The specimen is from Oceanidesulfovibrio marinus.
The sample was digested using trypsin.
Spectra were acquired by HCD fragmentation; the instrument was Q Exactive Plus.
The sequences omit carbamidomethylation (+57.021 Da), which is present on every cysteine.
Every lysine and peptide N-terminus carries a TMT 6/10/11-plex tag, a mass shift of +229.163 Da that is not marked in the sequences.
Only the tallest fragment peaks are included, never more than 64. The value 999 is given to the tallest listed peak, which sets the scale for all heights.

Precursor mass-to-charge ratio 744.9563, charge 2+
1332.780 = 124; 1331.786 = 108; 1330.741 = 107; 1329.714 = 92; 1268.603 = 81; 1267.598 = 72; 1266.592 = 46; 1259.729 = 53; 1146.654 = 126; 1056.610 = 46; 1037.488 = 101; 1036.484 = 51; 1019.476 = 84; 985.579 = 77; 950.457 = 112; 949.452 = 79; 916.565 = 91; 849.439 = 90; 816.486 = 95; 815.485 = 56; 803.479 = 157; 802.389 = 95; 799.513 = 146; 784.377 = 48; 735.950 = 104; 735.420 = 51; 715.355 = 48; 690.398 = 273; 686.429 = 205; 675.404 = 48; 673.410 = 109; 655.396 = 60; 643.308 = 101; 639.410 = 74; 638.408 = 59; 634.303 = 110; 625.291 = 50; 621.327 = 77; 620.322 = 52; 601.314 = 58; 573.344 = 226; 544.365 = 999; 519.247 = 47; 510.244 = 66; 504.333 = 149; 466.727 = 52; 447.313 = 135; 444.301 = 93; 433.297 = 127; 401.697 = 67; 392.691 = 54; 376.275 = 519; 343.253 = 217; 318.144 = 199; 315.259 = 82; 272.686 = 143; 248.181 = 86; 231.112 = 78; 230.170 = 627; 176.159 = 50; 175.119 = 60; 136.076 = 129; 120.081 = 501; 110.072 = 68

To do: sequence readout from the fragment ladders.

Precursor m/z 744.9563, charge 2+, neutral mass 1487.898 Da.

In the y series, reading runs from the C-terminus and begins at water plus a proton (19.018):
y1 376.275: +357.257 = K(+229.16)
y2 433.297: +57.022 = G
y3 504.333: +71.036 = A
y(n) 690.398: +186.065 = a gap that fits W, or A + D, or E + G (order open)
y(n) 803.479: +113.081 = L/I
y(n) 916.565: +113.086 = L/I
y(n) 1146.654: +230.089 = a gap that fits E + T, or M + V (order open)
Final y -> MH+: 342.25 = L/I with the terminal +229.16

b ions in order from the N-terminus, measured from a proton (1.007):
b1 343.253: +342.246 = L/I with the terminal +229.16
b2 444.301: +101.048 = T
b3 573.344: +129.043 = E
b4 686.429: +113.085 = L/I
b5 799.513: +113.084 = L/I
b(n) 985.579: +186.066 = a gap that fits W, or A + D, or E + G (order open)
b(n) 1056.610: +71.031 = A
MH+ minus water minus the last b ion: 414.28 = a gap that fits G + K(+229.16) (order open)

Combined: LTELL{186.066}AGK. These steps give only the mass of each gap. L is written for L/I.

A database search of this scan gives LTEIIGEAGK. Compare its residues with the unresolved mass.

The gap of 186.066 is GE, calculated 186.064.
The whole peptide comes to 1487.896 Da, against 1487.898 measured.

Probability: 99%
Matched peaks:
whole tag: 230.170
a1: 315.259
b1: 343.253
y1: 376.275
y2: 433.297
b2: 444.301
y3: 504.333
b3: 573.344
b4: 686.429
y5: 690.398
parent-H2O^2: 735.950
b5: 799.513
y6: 803.479
y7: 916.565
b7: 985.579
b8: 1056.610
y9: 1146.654